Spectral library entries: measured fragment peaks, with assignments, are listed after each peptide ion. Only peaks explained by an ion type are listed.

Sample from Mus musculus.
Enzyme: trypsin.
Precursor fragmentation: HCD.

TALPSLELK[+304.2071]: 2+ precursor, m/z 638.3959
495.812, Intensität 1000 y6++
451.320, Intensität 967 y1+
564.404, Intensität 898 y2+
990.615, Intensität 847 y6+
693.447, Intensität 817 y3+
893.563, Intensität 446 y5+
173.092, Intensität 443 b2+
806.531, Intensität 393 y4+
427.219, Intensität 298 internal PSLE
185.092, Intensität 270 internal PS
145.097, Intensität 248 a2+
280.166, Intensität 243 internal LPS-H2O
552.354, Intensität 172 y7++
167.082, Intensität 154 internal PS-H2O
298.176, Intensität 148 internal LPS
157.097, Intensität 142 internal PS-CO
540.303, Intensität 119 internal PSLEL
675.436, Intensität 119 y3-H2O+
286.176, Intensität 95 b3+
243.134, Intensität 91 internal LE
486.806, Intensität 70 y6-H2O++
173.128, Intensität 64 internal SL-CO
452.251, Intensität 46 b5-H2O+
972.605, Intensität 45 y6-H2O+
330.166, Intensität 44 internal SLE
875.553, Intensität 43 y5-H2O+
201.123, Intensität 41 internal SL
215.139, Intensität 40 internal LE-CO
268.165, Intensität 38 b3-H2O+
Match probability: 99%

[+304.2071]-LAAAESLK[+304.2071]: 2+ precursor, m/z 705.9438
993.591, Intensität 1000 y7+
418.299, Intensität 973 b1+
451.321, Intensität 948 y1+
760.453, Intensität 589 b5+
489.336, Intensität 579 b2+
651.436, Intensität 572 y3+
922.554, Intensität 553 y6+
847.485, Intensität 524 b6+
851.516, Intensität 507 y5+
560.373, Intensität 490 b3+
631.411, Intensität 438 b4+
305.214, Intensität 388 cleaved tag
780.480, Intensität 380 y4+
390.304, Intensität 287 a1+
942.558, Intensität 264 b7-H2O+
564.404, Intensität 247 y2+
960.569, Intensität 236 b7+
696.940, Intensität 236 prec-H2O++
829.475, Intensität 120 b6-H2O+
Match probability: 99%

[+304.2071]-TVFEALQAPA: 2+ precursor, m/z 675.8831
852.478, Intensität 1000 b5+
187.108, Intensität 998 y2+
781.442, Intensität 524 b4+
965.563, Intensität 415 b6+
1093.622, Intensität 355 b7+
1164.660, Intensität 219 b8+
505.331, Intensität 197 b2+
652.400, Intensität 194 b3+
258.145, Intensität 123 y3+
120.081, Intensität 77 imm F
242.150, Intensität 71 internal LQ
406.263, Intensität 68 b1+
169.097, Intensität 48 y2-H2O+
277.119, Intensität 47 internal FE
1065.628, Intensität 44 a7+
824.485, Intensität 42 a5+
937.569, Intensität 41 a6+
753.448, Intensität 33 a4+
200.103, Intensität 30 internal QA
834.470, Intensität 29 b5-H2O+
313.188, Intensität 28 internal ALQ
157.134, Intensität 27 internal AL-CO
172.108, Intensität 27 internal QA-CO
185.129, Intensität 20 internal AL
487.321, Intensität 20 b2-H2O+
624.405, Intensität 19 a3+
947.554, Intensität 18 b6-H2O+
Match probability: 99%